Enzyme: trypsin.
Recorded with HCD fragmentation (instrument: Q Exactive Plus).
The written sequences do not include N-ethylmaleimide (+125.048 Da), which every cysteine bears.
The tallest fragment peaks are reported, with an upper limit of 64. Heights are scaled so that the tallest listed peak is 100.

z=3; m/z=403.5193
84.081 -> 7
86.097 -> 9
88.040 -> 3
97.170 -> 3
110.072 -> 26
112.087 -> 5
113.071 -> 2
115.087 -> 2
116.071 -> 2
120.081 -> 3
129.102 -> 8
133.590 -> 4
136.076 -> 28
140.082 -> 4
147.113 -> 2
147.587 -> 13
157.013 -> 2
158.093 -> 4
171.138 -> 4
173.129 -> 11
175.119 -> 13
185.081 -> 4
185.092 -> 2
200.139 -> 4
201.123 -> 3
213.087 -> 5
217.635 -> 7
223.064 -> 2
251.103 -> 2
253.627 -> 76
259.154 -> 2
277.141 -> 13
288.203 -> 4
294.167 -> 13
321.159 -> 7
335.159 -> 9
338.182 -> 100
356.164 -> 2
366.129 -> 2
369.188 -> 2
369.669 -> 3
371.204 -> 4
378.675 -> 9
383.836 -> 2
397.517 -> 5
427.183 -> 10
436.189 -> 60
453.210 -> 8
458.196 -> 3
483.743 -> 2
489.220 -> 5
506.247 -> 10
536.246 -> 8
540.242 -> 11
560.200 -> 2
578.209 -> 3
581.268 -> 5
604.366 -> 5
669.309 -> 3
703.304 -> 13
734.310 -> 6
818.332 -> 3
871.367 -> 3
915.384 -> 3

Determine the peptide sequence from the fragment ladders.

Precursor (3+) at m/z 403.5193: neutral mass 1207.536 Da.

In the y series, reading runs from the C-terminus and begins at water plus a proton (19.018):
y1 175.119: +156.101 = R
y2 338.182: +163.063 = Y
y3 453.210: +115.028 = D
y4 540.242: +87.032 = S
y5 703.304: +163.062 = Y
y6 818.332: +115.028 = D
y7 915.384: +97.052 = P
Spacing between the final y ion and MH+: 293.16 = a gap consistent with H + R

b ladder from the N-terminus, baseline proton = 1.007:
b2 294.167: +293.160 = a gap consistent with H + R
b4 506.247: +212.080 = a gap consistent with D + P
b5 669.309: +163.062 = Y
b7 871.367: +202.058 = a gap consistent with A + M, or D + S
Difference between MH+ less water and the last b ion: 319.17 = a gap consistent with R + Y

That gives (293.160 Da)PDYSDYR; these steps do not settle the rest.

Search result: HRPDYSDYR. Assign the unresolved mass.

293.160 = HR (calculated 293.160)
Whole peptide: calculated 1207.537 Da, measured 1207.536.

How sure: 99%
Annotated peaks:
imm D	88.040
imm H	110.072
imm R-NH3	112.087
imm Y	136.076
b(2)²⁺	147.587
y(1)-NH3	158.093
y(1)	175.119
int PD-CO	185.092
int PD	213.087
int YS	251.103
b(4)²⁺	253.627
b(2)-NH3	277.141
b(2)	294.167
y(2)-NH3	321.159
b(5)²⁺	335.159
y(2)	338.182
int DYS	366.129
int RPD	369.188
b(6)-H2O²⁺	369.669
b(6)²⁺	378.675
parent-H2O³⁺	397.517
b(7)-H2O²⁺	427.183
b(7)²⁺	436.189
y(3)	453.210
y(7)²⁺	458.196
b(4)-NH3	489.220
b(4)	506.247
y(8)²⁺	536.246
y(4)	540.242
int PDYSD	578.209
b(5)	669.309
y(5)	703.304
y(6)	818.332
b(7)	871.367
y(7)	915.384